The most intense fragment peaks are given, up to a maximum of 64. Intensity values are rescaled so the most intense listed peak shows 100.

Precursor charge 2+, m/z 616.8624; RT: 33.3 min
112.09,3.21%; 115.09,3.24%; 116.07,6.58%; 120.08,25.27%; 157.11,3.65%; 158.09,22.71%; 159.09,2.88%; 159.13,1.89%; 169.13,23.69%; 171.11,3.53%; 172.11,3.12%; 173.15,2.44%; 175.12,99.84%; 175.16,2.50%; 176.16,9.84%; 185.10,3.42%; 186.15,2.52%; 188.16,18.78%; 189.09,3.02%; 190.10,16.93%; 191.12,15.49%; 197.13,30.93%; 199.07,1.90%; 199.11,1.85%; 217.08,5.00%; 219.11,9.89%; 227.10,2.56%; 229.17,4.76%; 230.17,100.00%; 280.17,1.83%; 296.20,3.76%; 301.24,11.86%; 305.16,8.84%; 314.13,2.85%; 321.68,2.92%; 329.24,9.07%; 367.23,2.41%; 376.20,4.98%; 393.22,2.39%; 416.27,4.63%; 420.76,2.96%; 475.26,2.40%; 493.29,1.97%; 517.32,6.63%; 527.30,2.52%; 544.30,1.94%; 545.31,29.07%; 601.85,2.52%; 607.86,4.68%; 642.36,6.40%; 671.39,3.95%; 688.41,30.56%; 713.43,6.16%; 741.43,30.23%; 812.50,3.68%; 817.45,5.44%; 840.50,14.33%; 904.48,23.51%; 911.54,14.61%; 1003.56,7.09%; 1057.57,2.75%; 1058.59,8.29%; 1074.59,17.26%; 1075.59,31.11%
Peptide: [+229.1629]-VSEPVVAFR [high, 99%]
Modifications: a TMT 6/10/11-plex tag on the N-terminus
Elemental formula: C54[13C]4H94N13[15N]O15
Theoretical neutral mass: 1231.7128 Da
Precursor mass error: -2.0 ppm
Matched intensity: 79%
Source protein: Elongation factor (HaLaN_31054, A0A6A0AI27)
Position in protein: 41-49
Neutral mass: 1231.710 Da
Assignments:
112.09,3.21% [imm. R-NH3]; 115.09,3.24% [?]; 116.07,6.58% [?]; 120.08,25.27% [imm. F]; 157.11,3.65% [y1-H2O]; 158.09,22.71% [y1-NH3]; 159.09,2.88% [?]; 159.13,1.89% [?]; 169.13,23.69% [internal PV-CO]; 171.11,3.53% [internal VA]; 172.11,3.12% [?]; 173.15,2.44% [?]; 175.12,99.84% [y1]; 175.16,2.50% [?]; 176.16,9.84% [?]; 185.10,3.42% [?]; 186.15,2.52% [?]; 188.16,18.78% [?]; 189.09,3.02% [internal SE-CO]; 190.10,16.93% [?]; 191.12,15.49% [internal AF-CO]; 197.13,30.93% [internal PV]; 199.07,1.90% [internal SE-H2O]; 199.11,1.85% [internal EP-CO]; 217.08,5.00% [internal SE]; 219.11,9.89% [internal AF]; 227.10,2.56% [internal EP]; 229.17,4.76% [?]; 230.17,100.00% [intact tag]; 280.17,1.83% [?]; 296.20,3.76% [internal PVV]; 301.24,11.86% [a1]; 305.16,8.84% [y2-NH3]; 314.13,2.85% [internal SEP]; 321.68,2.92% [?]; 329.24,9.07% [b1]; 367.23,2.41% [internal PVVA]; 376.20,4.98% [y3-NH3]; 393.22,2.39% [y3]; 416.27,4.63% [b2]; 420.76,2.96% [?]; 475.26,2.40% [y4-NH3]; 493.29,1.97% [?]; 517.32,6.63% [a3]; 527.30,2.52% [b3-H2O]; 544.30,1.94% [?]; 545.31,29.07% [b3]; 601.85,2.52% [?]; 607.86,4.68% [prec-H2O^2]; 642.36,6.40% [b4]; 671.39,3.95% [y6-NH3]; 688.41,30.56% [y6]; 713.43,6.16% [a5]; 741.43,30.23% [b5]; 812.50,3.68% [a6]; 817.45,5.44% [y7]; 840.50,14.33% [b6]; 904.48,23.51% [y8]; 911.54,14.61% [b7]; 1003.56,7.09% [?]; 1057.57,2.75% [?]; 1058.59,8.29% [?]; 1074.59,17.26% [?]; 1075.59,31.11% [?]

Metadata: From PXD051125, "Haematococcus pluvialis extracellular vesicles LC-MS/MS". EVs isolated from culture medium; proteins extracted with an exosome protein kit, reduced with DTT, alkylated with iodoacetamide, trypsin digested, C18 desalted, TMT labelled, HPLC fractionated, LC-MS/MS, MaxQuant. Sample details: organism: Haematococcus pluvialis; material: extracellular vesicles from culture medium; treatment: high light (350 µmol/m2/s) and sodium acetate (45 mM) stress; extract: exosome protein extraction kit, tryptic peptides; method: TMT labelling, HPLC fractionation, LC-MS/MS. Peptides were produced with trypsin as the protease.